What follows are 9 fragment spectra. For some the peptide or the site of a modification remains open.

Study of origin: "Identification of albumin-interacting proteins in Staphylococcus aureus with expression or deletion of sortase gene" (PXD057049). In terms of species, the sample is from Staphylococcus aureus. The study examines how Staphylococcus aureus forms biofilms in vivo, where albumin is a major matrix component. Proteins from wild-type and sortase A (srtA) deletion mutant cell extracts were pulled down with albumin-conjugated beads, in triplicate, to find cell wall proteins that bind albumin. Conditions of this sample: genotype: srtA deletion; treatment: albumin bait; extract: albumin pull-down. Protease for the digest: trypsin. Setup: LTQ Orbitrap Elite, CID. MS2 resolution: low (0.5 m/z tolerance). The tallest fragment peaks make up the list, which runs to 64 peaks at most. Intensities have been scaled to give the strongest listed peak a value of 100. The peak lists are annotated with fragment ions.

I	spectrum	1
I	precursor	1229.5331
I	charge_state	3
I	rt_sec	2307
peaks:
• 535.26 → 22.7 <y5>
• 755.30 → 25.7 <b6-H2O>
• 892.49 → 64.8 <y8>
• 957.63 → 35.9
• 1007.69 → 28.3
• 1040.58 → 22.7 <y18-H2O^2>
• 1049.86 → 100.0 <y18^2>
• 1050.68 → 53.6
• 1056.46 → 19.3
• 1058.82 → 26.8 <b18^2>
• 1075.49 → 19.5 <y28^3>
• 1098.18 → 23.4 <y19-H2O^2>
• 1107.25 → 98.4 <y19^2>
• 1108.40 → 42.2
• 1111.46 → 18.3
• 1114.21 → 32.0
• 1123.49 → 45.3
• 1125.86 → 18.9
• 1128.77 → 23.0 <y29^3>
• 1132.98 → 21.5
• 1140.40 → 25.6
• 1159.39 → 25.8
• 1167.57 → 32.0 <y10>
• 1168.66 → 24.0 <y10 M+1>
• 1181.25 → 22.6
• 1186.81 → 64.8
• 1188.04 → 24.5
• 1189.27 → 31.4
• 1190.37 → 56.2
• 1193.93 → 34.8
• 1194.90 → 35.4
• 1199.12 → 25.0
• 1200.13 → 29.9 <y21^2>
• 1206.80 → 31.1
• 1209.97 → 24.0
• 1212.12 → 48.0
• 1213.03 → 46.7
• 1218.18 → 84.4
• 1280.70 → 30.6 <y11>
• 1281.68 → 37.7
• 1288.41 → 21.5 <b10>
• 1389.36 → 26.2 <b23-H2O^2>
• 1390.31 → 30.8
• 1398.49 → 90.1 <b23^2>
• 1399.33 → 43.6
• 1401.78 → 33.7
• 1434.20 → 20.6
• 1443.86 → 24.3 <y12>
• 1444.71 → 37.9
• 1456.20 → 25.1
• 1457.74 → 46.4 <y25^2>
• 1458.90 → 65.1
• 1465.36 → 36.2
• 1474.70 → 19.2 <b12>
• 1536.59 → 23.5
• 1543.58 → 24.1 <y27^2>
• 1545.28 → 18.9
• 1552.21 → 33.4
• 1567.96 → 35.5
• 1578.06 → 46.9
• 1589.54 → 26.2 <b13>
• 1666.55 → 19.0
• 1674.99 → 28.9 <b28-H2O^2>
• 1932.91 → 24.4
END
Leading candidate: E[Methyl]C[Carbamidomethyl]C[Carbamidomethyl]HGDLLEC[Carbamidomethyl]ADDRADLAKYIC[Carbamidomethyl]DNQDTISSK
Probability correct: 30%
Lower-ranked matches: EC[Carbamidomethyl]C[Carbamidomethyl]HGD[Methyl]LLEC[Carbamidomethyl]ADDRADLAKYIC[Carbamidomethyl]DNQDTISSK (confidence 5%)
The site of the modification is ambiguous.

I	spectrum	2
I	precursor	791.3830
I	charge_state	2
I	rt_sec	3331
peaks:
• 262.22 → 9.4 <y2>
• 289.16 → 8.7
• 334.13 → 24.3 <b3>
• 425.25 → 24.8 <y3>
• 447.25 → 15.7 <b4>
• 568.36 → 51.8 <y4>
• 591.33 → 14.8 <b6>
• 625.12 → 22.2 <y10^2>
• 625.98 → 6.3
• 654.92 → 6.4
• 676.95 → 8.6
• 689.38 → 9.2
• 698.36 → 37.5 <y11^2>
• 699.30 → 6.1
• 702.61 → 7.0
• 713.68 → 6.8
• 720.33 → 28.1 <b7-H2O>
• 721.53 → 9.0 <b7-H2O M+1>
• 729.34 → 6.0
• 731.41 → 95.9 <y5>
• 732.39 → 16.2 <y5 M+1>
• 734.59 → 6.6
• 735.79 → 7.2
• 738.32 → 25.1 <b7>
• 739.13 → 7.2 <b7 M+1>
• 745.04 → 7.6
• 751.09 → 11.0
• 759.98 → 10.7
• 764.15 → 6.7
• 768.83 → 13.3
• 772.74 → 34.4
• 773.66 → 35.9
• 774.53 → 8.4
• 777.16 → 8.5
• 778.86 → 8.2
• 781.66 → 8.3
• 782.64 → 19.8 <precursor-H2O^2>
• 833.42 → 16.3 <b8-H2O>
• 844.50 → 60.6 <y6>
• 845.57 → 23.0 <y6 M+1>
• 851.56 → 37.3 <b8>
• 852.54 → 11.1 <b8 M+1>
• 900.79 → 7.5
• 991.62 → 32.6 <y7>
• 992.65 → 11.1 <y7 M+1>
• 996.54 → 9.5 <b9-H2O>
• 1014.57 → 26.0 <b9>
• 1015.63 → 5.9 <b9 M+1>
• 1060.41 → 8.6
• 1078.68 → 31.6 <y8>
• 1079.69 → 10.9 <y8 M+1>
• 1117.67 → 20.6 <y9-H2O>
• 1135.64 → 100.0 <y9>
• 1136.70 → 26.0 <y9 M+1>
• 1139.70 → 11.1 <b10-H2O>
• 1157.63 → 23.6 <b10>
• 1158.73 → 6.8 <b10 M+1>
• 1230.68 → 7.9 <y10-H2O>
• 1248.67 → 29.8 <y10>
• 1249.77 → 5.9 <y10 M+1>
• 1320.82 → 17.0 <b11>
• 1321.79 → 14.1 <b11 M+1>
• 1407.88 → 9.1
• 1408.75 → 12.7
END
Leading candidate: DAFLGSFLYE[Methyl]YSR
Probability correct: 90%
Lower-ranked matches: none
PTMs: methylation on E10
Molecular formula: C75H104N16O22
Mass error: +0.2 ppm
Intensity explained: 78%
Organism: Bos taurus

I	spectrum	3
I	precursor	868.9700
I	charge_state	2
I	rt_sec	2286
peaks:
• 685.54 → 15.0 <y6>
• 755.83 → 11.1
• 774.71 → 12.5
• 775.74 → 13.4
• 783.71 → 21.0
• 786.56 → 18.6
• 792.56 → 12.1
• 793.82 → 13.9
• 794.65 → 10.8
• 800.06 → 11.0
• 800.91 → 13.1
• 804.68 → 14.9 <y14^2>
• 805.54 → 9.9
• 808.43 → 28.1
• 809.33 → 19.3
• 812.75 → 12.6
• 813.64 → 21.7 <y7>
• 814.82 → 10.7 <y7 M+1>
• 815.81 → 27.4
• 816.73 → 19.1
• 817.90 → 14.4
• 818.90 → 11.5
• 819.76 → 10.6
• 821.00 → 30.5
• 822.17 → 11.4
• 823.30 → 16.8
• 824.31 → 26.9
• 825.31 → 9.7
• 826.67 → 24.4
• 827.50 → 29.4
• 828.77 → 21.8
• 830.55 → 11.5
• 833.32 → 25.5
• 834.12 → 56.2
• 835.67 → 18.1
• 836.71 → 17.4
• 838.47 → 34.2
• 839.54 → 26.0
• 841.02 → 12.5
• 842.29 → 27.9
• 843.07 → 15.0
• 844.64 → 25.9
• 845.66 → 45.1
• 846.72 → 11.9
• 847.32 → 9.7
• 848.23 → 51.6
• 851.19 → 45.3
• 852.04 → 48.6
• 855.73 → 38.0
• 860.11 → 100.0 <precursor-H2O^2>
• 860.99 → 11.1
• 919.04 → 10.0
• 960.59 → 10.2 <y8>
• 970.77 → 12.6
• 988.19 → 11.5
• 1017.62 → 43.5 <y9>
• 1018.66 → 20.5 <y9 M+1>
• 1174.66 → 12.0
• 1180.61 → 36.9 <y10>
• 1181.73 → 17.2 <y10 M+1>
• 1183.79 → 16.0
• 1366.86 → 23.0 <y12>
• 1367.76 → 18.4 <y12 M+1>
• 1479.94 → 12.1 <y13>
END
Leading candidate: EKLGEYGFQNALIVR
Probability correct: 90%
Lower-ranked matches: none
PTMs: none
Molecular formula: C79H125N21O23
Mass error: -0.2 ppm
Intensity explained: 25%
Organism: Bos taurus

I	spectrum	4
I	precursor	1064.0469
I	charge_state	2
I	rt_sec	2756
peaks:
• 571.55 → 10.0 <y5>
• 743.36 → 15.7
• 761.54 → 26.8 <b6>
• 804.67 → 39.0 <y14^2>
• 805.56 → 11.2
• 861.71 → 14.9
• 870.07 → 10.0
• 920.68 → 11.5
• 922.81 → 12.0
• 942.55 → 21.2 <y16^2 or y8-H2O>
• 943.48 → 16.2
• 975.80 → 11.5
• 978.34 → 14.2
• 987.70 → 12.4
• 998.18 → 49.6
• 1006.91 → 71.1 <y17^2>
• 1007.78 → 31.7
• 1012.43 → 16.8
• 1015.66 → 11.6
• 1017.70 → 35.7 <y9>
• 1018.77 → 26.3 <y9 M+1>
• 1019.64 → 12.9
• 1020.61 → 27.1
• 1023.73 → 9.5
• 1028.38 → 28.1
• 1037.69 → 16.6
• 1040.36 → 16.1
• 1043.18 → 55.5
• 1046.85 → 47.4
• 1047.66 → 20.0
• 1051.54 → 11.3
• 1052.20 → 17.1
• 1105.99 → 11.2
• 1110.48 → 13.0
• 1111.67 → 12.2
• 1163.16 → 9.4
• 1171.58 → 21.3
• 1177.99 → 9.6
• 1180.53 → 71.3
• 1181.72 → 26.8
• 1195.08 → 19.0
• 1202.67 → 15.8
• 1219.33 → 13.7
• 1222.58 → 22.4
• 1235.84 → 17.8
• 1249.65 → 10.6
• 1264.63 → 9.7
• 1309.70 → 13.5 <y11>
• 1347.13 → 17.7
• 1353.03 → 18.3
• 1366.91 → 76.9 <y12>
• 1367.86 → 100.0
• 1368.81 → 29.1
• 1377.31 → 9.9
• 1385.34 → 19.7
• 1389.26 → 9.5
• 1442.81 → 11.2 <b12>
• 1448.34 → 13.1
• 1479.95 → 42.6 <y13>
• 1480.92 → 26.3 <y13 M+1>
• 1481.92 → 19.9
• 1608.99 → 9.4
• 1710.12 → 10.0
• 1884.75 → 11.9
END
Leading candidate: DQFEKLGEYGFQNALIVR
Probability correct: 99%
Lower-ranked matches: none
PTMs: none
Molecular formula: C97H147N25O29
Mass error: -0.2 ppm
Intensity explained: 28%
Organism: Bos taurus

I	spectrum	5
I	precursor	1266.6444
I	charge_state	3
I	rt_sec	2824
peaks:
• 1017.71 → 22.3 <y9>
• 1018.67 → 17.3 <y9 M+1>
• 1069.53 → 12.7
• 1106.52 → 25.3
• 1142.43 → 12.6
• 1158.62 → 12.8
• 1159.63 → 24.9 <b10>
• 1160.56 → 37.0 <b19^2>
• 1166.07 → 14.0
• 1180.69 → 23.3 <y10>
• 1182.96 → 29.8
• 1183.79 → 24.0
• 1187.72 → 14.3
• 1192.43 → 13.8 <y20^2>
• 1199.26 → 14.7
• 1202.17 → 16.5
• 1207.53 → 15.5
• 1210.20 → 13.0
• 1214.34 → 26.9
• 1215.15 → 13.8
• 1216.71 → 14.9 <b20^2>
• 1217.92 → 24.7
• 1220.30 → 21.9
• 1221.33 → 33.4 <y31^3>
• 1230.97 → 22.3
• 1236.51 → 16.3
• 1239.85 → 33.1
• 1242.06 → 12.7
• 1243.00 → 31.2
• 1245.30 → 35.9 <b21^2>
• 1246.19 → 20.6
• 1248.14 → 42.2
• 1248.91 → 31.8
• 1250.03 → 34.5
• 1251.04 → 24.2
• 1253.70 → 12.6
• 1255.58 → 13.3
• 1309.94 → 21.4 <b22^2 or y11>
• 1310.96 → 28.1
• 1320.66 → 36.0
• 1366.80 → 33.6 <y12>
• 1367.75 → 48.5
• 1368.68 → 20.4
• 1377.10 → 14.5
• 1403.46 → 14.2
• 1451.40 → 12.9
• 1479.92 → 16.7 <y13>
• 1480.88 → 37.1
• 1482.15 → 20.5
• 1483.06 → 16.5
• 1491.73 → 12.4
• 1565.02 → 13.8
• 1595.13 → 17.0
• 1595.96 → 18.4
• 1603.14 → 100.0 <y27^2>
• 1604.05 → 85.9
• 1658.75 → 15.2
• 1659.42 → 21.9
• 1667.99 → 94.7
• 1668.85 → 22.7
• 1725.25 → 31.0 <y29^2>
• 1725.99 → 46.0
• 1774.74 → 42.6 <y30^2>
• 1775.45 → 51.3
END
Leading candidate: HLVDEPQNLIKQNC[Carbamidomethyl]D[Dehydrated]QFEKLGEYGFQNALIVR
Probability correct: 20%
Lower-ranked matches: HLVDEPQNLIKQNC[Carbamidomethyl]DQFE[Dehydrated]KLGEYGFQNALIVR (confidence 10%)
The site of the modification is ambiguous.

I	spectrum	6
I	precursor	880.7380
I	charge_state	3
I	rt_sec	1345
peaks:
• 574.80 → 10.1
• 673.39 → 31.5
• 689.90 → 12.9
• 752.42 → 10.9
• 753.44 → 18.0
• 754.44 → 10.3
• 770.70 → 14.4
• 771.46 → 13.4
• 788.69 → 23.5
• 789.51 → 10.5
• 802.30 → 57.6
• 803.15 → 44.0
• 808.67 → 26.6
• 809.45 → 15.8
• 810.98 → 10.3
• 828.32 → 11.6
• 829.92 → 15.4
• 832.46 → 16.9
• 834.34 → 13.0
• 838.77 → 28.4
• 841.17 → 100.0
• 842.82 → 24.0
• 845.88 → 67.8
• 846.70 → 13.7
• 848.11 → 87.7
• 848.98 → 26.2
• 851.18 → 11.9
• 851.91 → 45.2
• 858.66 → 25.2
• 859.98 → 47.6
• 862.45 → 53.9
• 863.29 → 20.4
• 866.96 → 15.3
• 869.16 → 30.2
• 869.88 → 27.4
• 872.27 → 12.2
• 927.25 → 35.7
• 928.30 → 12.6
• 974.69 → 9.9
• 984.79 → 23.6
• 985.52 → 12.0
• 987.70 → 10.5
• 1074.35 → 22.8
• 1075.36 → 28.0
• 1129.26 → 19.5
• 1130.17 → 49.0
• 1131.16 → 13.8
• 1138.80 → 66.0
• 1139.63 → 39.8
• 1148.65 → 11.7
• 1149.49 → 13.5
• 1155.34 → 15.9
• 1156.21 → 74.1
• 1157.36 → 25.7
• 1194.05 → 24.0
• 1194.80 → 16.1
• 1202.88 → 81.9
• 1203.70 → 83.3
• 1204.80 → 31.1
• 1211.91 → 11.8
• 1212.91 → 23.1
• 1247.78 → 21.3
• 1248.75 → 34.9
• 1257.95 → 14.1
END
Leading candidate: no peptide assigned

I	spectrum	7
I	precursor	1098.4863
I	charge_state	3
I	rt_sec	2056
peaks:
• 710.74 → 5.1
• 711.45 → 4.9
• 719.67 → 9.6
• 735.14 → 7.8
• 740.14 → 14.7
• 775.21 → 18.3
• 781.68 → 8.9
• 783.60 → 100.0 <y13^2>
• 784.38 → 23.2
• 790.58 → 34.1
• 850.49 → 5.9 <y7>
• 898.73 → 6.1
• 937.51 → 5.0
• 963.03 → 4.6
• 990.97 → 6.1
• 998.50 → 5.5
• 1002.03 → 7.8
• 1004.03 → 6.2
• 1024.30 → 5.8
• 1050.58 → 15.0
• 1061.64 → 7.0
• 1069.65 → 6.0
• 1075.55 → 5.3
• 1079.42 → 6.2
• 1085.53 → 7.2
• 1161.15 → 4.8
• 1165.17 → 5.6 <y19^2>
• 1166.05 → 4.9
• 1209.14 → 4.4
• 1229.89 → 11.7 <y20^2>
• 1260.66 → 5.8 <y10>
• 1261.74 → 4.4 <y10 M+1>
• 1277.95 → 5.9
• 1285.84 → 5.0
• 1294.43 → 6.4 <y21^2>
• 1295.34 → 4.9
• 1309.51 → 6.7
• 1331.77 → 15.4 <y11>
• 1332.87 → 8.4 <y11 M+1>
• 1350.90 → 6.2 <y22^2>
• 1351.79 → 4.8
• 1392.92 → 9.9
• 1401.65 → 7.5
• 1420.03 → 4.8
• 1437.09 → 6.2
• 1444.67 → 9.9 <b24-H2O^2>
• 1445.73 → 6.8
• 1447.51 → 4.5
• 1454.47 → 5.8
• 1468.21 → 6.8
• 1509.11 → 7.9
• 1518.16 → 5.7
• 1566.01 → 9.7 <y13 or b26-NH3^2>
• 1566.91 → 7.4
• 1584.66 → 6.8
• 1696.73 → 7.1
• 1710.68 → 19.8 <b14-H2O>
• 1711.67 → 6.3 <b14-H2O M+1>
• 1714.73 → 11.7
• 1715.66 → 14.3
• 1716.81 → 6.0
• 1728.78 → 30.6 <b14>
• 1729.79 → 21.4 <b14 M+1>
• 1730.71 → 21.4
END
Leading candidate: EYEATLEEC[Carbamidomethyl]C[Carbamidomethyl]AKD[Methyl]DPHAC[Carbamidomethyl]YSTVFDKLK
Probability correct: 25%
Lower-ranked matches: EYEATLEEC[Carbamidomethyl]C[Carbamidomethyl]AKDD[Methyl]PHAC[Carbamidomethyl]YSTVFDKLK (confidence 25%); EYEATLEEC[Carbamidomethyl]C[Carbamidomethyl]AK[Methyl]DDPHAC[Carbamidomethyl]YSTVFDKLK (confidence 20%); EYEATLEE[Methyl]C[Carbamidomethyl]C[Carbamidomethyl]AKDDPHAC[Carbamidomethyl]YSTVFDKLK (confidence 10%)
The site of the modification is ambiguous.

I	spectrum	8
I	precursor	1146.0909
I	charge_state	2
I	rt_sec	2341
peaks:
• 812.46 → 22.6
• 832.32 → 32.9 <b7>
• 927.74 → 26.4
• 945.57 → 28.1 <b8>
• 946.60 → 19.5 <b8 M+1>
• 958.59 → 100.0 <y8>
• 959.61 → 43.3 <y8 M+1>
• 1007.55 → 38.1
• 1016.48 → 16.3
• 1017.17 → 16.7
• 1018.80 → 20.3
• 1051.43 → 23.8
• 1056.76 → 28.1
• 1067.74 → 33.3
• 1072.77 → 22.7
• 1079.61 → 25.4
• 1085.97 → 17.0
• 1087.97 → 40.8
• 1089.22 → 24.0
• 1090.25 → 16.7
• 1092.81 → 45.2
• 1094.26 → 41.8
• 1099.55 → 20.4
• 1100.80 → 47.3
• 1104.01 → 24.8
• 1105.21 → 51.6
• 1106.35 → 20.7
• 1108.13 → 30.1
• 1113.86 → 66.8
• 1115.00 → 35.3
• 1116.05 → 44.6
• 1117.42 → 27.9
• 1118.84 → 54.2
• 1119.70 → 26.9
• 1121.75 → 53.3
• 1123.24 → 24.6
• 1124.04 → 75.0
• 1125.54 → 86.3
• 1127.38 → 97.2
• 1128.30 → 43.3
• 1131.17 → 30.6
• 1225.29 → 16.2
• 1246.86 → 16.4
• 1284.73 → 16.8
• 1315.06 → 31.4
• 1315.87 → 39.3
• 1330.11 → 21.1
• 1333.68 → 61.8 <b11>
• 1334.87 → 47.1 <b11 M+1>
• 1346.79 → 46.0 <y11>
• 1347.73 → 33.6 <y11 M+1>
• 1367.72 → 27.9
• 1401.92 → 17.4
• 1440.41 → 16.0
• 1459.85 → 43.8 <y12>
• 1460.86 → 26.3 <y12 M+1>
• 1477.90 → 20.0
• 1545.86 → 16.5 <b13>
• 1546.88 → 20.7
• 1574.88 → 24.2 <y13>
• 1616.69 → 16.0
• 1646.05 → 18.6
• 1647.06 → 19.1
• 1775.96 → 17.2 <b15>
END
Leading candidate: LFTFHADIC[Propionamide]TLPDTEKQIK
Probability correct: 85%
Lower-ranked matches: none
PTMs: propionamide on C9
Molecular formula: C104H163N25O31S
Mass error: +0.2 ppm
Intensity explained: 25%
Organism: Bos taurus

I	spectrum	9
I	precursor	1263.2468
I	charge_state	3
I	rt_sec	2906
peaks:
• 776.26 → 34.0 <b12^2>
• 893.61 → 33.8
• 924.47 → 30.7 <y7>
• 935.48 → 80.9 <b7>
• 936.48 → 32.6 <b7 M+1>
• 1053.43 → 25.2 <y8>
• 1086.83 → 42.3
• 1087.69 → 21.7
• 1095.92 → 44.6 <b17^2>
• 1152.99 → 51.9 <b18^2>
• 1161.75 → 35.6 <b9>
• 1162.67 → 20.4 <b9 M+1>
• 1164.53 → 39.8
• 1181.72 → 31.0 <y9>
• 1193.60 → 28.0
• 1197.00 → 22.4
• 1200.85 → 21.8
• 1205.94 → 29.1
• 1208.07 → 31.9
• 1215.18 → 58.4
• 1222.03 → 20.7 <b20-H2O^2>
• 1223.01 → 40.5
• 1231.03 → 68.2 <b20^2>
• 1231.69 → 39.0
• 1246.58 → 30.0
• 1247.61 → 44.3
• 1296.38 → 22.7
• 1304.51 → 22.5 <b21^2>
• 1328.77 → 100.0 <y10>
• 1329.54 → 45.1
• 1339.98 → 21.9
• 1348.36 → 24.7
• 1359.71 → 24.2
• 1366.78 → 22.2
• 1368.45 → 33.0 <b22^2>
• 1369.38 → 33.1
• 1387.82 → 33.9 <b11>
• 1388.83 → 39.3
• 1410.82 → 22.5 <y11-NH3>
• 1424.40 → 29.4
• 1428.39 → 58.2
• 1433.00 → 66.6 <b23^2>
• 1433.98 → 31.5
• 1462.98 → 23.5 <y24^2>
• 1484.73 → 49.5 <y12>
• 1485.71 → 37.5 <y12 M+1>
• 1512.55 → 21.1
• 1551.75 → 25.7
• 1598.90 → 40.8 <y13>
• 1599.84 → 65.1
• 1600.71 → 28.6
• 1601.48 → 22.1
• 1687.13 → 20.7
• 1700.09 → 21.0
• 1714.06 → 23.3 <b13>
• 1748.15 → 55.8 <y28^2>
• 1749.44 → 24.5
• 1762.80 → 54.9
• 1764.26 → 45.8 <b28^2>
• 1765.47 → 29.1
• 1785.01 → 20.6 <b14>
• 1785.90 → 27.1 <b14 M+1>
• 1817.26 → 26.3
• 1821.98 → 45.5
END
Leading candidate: RHPYFYAPELLYYANKYNGVFQEC[Carbamidomethyl]C[Carbamidomethyl]QAE[Methyl]DK
Probability correct: 55%
Lower-ranked matches: RHPYFYAPELLYYANKYNGVFQEC[Carbamidomethyl]C[Carbamidomethyl]QAED[Methyl]K (confidence 25%)
The site of the modification is ambiguous.
Organism: Bos taurus